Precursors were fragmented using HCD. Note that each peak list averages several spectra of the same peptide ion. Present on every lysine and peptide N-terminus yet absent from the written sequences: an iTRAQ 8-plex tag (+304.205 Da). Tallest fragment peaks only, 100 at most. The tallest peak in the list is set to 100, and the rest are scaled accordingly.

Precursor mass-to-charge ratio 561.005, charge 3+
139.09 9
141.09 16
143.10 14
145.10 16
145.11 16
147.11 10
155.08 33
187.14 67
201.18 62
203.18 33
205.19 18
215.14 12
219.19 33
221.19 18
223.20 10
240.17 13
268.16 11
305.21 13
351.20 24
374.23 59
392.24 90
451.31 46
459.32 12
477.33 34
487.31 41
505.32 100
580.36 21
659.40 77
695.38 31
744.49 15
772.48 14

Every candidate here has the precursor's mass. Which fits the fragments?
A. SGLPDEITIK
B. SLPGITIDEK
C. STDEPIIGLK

Candidate B. Count the b and y ions that match: 3 for A, 7 for B and 2 for C.

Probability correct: 99%
Ion assignments:
b2 505.32
b1 392.24
b4 659.40
int(IT-CO) 187.14
y1 451.31
b2-H2O 487.31
a2 477.33
int(PG) 155.08
y3 695.38
y2 580.36
a5 744.49
b5 772.48
whole tag 305.21
int(IT) 215.14
int(LPG) 268.16